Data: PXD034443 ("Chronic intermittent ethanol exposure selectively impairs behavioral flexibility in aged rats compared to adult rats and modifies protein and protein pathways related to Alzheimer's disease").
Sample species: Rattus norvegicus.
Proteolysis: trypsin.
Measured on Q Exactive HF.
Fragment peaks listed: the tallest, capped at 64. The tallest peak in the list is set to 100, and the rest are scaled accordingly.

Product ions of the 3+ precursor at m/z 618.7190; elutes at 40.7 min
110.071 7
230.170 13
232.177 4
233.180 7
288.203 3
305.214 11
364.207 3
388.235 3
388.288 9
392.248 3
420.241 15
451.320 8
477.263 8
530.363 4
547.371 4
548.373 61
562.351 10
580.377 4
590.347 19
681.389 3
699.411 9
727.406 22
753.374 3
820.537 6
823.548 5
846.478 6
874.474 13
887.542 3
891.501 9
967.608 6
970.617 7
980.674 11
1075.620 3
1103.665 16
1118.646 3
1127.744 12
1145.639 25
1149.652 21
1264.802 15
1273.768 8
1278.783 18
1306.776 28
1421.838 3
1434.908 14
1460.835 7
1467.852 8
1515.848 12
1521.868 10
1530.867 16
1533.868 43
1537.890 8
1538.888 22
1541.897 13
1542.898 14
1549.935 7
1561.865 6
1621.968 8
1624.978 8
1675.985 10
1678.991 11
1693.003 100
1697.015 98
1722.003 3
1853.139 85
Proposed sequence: (tmtpro)-DGIHFK(tmtpro)PK(tmtpro) (prob. 0.99)
PTMs: a TMTpro tag on the N-terminus, a TMTpro tag on K6 and a TMTpro tag on K8 | Formula: C68[13C]21H143N15[15N]6O20 | Mass error: +0.4 ppm | Intensity explained: 31% | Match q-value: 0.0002 | Species: Rattus norvegicus | Observed mass: 1853.135 Da
Assignments:
* 451.320 = y1
* 548.373 = y2
* 980.674 = y3
* 1127.744 = y4
* 1264.802 = y5
* 1434.908 = y7
* 420.241 = b1
* 477.263 = b2
* 590.347 = b3
* 727.406 = b4
* 364.207 = b4²⁺
* 874.474 = b5
* 1306.776 = b6
* 530.363 = y2-H2O
* 392.248 = a1
* 562.351 = a3
* 699.411 = a4
* 846.478 = a5
* 1278.783 = a6
* 110.071 = imm. H
* 305.214 = intact tag